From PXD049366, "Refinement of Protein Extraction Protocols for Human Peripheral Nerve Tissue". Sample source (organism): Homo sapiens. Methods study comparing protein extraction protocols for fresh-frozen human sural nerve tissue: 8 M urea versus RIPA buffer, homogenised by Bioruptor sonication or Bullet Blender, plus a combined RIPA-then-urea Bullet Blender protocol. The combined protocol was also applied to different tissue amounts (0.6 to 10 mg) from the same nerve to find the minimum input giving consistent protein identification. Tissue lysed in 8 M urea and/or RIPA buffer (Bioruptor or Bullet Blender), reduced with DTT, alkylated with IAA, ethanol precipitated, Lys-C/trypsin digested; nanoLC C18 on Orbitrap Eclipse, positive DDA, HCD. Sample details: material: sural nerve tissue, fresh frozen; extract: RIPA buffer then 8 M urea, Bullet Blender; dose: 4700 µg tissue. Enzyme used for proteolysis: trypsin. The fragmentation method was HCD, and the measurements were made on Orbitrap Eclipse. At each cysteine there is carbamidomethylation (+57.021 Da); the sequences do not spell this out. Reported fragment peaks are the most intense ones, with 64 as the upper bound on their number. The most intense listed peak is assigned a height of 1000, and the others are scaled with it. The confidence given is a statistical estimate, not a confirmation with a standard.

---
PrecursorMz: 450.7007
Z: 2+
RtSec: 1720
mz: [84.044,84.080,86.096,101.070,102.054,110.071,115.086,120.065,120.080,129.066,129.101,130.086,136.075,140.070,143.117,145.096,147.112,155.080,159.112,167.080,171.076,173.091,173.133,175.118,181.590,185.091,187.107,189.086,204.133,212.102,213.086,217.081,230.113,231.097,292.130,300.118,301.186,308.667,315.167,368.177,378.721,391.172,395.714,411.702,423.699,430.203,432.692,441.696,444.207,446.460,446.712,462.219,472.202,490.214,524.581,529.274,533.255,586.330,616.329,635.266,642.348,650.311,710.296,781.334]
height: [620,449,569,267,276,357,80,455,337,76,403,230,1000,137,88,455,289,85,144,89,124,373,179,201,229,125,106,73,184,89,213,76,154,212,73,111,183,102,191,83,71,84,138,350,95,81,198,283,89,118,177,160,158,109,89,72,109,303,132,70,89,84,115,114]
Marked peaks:
136.075,immonium Y
84.044,immonium E-H2O
120.065,y1
145.096,a2
173.091,b2
441.696,p-H2O^2
102.054,y1-H2O
101.070,immonium Q
231.097,y2-NH3
462.219,a5
472.202,b5-H2O
230.113,y2-H2O
710.296,y6-H2O
781.334,b7
490.214,b5
155.080,b2-H2O
635.266,b6-H2O
Possible peptides:
* TATSEYQT (doubtful, 30%)
* something unlisted (leaning, 70%)
Precursor neutral mass: 899.387 Da